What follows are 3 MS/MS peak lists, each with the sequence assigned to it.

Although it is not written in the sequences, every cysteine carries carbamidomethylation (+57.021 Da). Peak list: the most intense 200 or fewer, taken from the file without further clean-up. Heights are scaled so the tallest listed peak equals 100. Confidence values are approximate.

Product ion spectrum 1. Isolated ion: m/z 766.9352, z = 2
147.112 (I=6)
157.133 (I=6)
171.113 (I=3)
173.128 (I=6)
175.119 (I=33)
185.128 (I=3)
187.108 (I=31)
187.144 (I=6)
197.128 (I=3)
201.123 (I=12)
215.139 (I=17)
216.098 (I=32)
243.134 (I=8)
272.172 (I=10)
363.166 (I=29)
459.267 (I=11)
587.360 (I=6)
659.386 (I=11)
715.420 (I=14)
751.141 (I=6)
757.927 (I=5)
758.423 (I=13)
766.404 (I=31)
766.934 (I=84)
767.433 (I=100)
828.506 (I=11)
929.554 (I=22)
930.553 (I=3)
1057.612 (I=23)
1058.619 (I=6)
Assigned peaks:
| m/z | ion |
|---|---|
| 175.119 | y1 |
| 187.144 | int(TL-28) |
| 197.128 | int(TL-18) |
| 215.139 | int(TL) |
| 216.098 | b2 |
| 363.166 | b3 |
| 459.267 | y4 |
| 587.360 | y5 |
| 659.386 | y11(2+) |
| 715.420 | y6 |
| 757.927 | precursor-18(2+) |
| 758.423 | precursor-17(2+) |
| 766.934 | precursor(2+) |
| 767.433 | precursor(2+) 13C |
| 828.506 | y7 |
| 929.554 | y8 |
| 930.553 | y8 13C |
| 1057.612 | y9 |
| 1058.619 | y9 13C |
Leading candidate: TNFLQTLQKGQVR
ID confidence: firm
Elemental formula: C67H113N21O20
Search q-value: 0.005
Measured neutral mass: 1531.856 Da

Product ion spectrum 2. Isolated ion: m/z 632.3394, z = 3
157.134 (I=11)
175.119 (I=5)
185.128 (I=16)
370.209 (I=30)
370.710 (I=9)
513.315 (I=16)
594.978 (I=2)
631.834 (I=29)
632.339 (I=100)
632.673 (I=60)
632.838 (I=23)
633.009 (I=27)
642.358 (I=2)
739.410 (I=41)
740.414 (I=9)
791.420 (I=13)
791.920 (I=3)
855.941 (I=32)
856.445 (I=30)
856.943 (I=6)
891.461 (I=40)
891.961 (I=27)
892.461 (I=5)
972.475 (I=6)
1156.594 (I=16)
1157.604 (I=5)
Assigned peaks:
| m/z | ion |
|---|---|
| 157.134 | a2 |
| 175.119 | y1 |
| 185.128 | b2 |
| 370.209 | y7(2+) |
| 370.710 | y7(2+) 13C |
| 513.315 | y5 |
| 632.339 | precursor(3+) |
| 632.673 | precursor(3+) 13C |
| 633.009 | precursor(3+) 13C2 |
| 642.358 | y6 |
| 739.410 | y7 |
| 740.414 | y7 13C |
| 791.420 | y15(2+) |
| 791.920 | y15(2+) 13C |
| 855.941 | y16(2+) |
| 856.445 | y16(2+) 13C |
| 856.943 | y16(2+) 13C2 |
| 891.461 | y17(2+) |
| 891.961 | y17(2+) 13C |
| 892.461 | y17(2+) 13C2 |
| 1156.594 | b11 |
| 1157.604 | b11 13C |
Leading candidate: IAEATAREEGKPEGAIPR
ID confidence: good
Elemental formula: C80H135N25O28
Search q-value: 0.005
Measured neutral mass: 1893.996 Da

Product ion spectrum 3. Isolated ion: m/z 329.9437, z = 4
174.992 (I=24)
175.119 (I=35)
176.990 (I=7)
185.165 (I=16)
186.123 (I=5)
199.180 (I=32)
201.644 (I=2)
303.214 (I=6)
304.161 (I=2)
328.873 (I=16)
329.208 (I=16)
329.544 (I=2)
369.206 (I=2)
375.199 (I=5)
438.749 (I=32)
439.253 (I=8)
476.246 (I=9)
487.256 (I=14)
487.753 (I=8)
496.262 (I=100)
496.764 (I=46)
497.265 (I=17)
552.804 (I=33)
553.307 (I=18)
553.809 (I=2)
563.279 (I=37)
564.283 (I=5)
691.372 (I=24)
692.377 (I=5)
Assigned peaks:
| m/z | ion |
|---|---|
| 175.119 | y1 |
| 185.165 | a2 |
| 186.123 | int(GK) |
| 304.161 | y2 |
| 375.199 | y3 |
| 438.749 | y8(2+) |
| 439.253 | y8(2+) 13C |
| 476.246 | y4 |
| 487.256 | y9-18(2+) |
| 487.753 | y9-18(2+) 13C |
| 496.262 | y9(2+) |
| 496.764 | y9(2+) 13C |
| 497.265 | y9(2+) 13C2 |
| 552.804 | y10(2+) |
| 553.307 | y10(2+) 13C |
| 553.809 | y10(2+) 13C2 |
| 563.279 | y5 |
| 564.283 | y5 13C |
| 691.372 | y6 |
| 692.377 | y6 13C |
Leading candidate: VLLDGKKSTAER
ID confidence: firm
Elemental formula: C56H101N17O19
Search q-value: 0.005
Measured neutral mass: 1315.746 Da

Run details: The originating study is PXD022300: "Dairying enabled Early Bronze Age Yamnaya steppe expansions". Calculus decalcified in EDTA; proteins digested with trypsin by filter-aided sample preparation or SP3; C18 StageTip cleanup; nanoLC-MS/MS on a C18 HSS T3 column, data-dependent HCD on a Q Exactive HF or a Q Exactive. Sample details: organism: Homo sapiens; material: dental calculus (ancient). The proteins were cleaved with trypsin. Acquisition was done on Q Exactive HF.